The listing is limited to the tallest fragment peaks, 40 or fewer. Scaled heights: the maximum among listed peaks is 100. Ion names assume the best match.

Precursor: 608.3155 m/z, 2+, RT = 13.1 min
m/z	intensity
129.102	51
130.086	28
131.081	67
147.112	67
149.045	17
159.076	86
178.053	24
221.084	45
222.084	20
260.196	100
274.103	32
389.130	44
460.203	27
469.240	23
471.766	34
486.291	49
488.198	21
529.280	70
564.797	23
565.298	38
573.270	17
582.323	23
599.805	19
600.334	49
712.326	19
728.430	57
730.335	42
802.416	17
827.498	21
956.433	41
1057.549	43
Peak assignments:
147.112	y1+ +K
260.196	y2+ +L
486.291	y4+ +PE
600.334	y5+ +N
728.430	y6+ +K
827.498	y7+ +V
471.766	y8++ +D
1057.549	y9+ +D
529.280	y9++
564.797	y10++ +A
159.076	b2+ +SA
274.103	b3+ +D
389.130	b4+ +D
488.198	b5+ +V
730.335	b7+ +KN
956.433	b9+ +PE
129.102	y1-H2O+
130.086	y1-NH3+
582.323	y5-H2O+
712.326	b7-H2O+
131.081	a2+
460.203	a5+
599.805	p-NH3++
469.240	int KNPE
What it could be: {"SADDVKNPELK": "99%"}
PTMs: none | Formula: C51H86N14O20 | Precursor error: +1.8 ppm | Termini: one end was not made by the enzyme | Order taken from the database: P8-E9

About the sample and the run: The sample: material: biological traces on historical clothing; extract: SDS-PAGE single band, trypsin digest. Cleavage enzyme: trypsin. Data acquired on Orbitrap Astral.